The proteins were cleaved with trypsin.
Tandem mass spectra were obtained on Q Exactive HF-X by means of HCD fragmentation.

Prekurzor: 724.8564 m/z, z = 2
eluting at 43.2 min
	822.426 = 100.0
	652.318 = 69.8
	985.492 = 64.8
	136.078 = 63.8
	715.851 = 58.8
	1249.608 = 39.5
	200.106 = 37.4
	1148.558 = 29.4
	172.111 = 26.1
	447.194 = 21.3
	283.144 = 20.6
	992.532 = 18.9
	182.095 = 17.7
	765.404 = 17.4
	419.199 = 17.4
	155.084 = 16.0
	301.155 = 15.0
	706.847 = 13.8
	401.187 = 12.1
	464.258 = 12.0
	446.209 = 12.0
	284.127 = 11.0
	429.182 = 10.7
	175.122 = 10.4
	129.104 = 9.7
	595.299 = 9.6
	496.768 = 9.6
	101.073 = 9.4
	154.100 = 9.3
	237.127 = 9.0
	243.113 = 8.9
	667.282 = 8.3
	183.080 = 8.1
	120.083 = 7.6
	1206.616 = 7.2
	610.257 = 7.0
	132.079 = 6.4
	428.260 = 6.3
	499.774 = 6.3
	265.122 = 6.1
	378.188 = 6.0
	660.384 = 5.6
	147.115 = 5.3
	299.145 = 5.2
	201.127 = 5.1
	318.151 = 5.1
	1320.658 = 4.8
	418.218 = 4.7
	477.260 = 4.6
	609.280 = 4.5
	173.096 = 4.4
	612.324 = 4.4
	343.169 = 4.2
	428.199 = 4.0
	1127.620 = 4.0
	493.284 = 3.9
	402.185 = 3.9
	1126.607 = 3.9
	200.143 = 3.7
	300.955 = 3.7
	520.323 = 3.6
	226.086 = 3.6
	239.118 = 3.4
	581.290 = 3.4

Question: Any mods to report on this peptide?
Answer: No, there is none to report.

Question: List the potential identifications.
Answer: QATYYGIGMSTTR
Certainty: almost certain, 99%
Alternative assignments: none

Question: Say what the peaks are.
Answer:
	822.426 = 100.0 [y8]
	652.318 = 69.8 [y6]
	985.492 = 64.8 [y9]
	136.078 = 63.8 [Y immonium]
	715.851 = 58.8 [precursor-H2O^2+]
	1249.608 = 39.5 [y11]
	200.106 = 37.4 [b2]
	1148.558 = 29.4 [y10]
	172.111 = 26.1 [a2]
	447.194 = 21.3 [b4-NH3]
	283.144 = 20.6 [b3-H2O]
	992.532 = 18.9 [unknown]
	182.095 = 17.7 [b2-H2O]
	765.404 = 17.4 [y7]
	419.199 = 17.4 [unknown]
	155.084 = 16.0 [internal AT-H2O]
	301.155 = 15.0 [b3]
	706.847 = 13.8 [unknown]
	401.187 = 12.1 [unknown]
	464.258 = 12.0 [y4]
	446.209 = 12.0 [b4-H2O]
	284.127 = 11.0 [b3-NH3]
	429.182 = 10.7 [unknown]
	175.122 = 10.4 [y1]
	129.104 = 9.7 [unknown]
	595.299 = 9.6 [y5]
	496.768 = 9.6 [unknown]
	101.073 = 9.4 [a1]
	154.100 = 9.3 [unknown]
	237.127 = 9.0 [internal TY-CO]
	243.113 = 8.9 [unknown]
	667.282 = 8.3 [b6-NH3]
	183.080 = 8.1 [b2-NH3]
	120.083 = 7.6 [unknown]
	1206.616 = 7.2 [unknown]
	610.257 = 7.0 [b5-NH3]
	132.079 = 6.4 [unknown]
	428.260 = 6.3 [unknown]
	499.774 = 6.3 [unknown]
	265.122 = 6.1 [internal TY]
	378.188 = 6.0 [unknown]
	660.384 = 5.6 [unknown]
	147.115 = 5.3 [unknown]
	299.145 = 5.2 [unknown]
	201.127 = 5.1 [unknown]
	318.151 = 5.1 [y6-NH3^2+]
	1320.658 = 4.8 [unknown]
	418.218 = 4.7 [unknown]
	477.260 = 4.6 [unknown]
	609.280 = 4.5 [b5-H2O]
	173.096 = 4.4 [internal AT]
	612.324 = 4.4 [unknown]
	343.169 = 4.2 [unknown]
	428.199 = 4.0 [unknown]
	1127.620 = 4.0 [unknown]
	493.284 = 3.9 [unknown]
	402.185 = 3.9 [unknown]
	1126.607 = 3.9 [unknown]
	200.143 = 3.7 [unknown]
	300.955 = 3.7 [unknown]
	520.323 = 3.6 [unknown]
	226.086 = 3.6 [unknown]
	239.118 = 3.4 [unknown]
	581.290 = 3.4 [unknown]